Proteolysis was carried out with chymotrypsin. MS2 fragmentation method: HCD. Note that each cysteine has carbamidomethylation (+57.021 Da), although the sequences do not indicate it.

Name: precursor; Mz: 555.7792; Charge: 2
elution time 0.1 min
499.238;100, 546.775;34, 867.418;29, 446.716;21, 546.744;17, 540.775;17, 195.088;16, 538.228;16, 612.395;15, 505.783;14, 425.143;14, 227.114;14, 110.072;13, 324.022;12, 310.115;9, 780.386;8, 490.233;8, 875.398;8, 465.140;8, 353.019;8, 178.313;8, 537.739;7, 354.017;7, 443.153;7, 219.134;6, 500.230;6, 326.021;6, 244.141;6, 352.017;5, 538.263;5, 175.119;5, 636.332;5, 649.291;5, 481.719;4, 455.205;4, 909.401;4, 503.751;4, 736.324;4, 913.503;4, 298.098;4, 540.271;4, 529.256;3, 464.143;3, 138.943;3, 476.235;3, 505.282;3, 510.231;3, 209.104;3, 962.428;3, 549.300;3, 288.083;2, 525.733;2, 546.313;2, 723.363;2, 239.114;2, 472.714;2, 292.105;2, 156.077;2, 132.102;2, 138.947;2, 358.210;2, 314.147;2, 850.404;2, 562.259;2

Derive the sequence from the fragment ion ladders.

Charge 2+ and m/z 555.7792 put the neutral mass of the precursor at 1109.544 Da.

y ions: C-terminus first, starting mass water plus a proton (19.018):
y1 132.102: +113.084 = L/I
y2 219.134: +87.032 = S
y ion 549.300: +330.166 = a stretch that the mass alone does not identify
y ion 636.332: +87.032 = S
y ion 723.363: +87.031 = S
y ion 780.386: +57.023 = G
y ion 867.418: +87.032 = S
The last y ion falls 243.13 short of MH+, which corresponds to tentatively D + K, or R + S, order unknown

b-ion ladder, read starting at the N-terminus, from a single proton (1.007):
b2 244.141: +243.134 = tentatively D + K, or R + S, order unknown
b ion 562.259: +318.118 = a stretch that the mass alone does not identify
b ion 649.291: +87.032 = S
b ion 736.324: +87.033 = S
MH+ minus water minus the last b ion: 356.22 = a stretch that the mass alone does not identify

Joining the ladders at b 736.324 and y 219.134: 156.10 = R

These singly charged ions give only part of the sequence: [243.134]SGSSSSRSL. Mass does not tell L from I, so L stands for either.

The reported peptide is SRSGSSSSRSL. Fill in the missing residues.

243.134 = SR (calculated 243.133)
Calculated mass 1109.543 Da; observed 1109.544 Da.

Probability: 0.99
What each peak is: 546.78 prec-H2O²⁺, 867.42 y9, 446.72 b9²⁺, 227.11 b2-NH3, 780.39 y8, 490.23 b10²⁺, 875.40 b9-NH3, 219.13 y2, 244.14 b2, 636.33 y6, 649.29 b7, 481.72 b10-NH3²⁺, 503.75 y10-NH3²⁺, 736.32 b8, 962.43 b10-NH3, 549.30 y5, 723.36 y7, 132.10 y1, 358.21 y3-NH3, 314.15 b3-NH3, 562.26 b6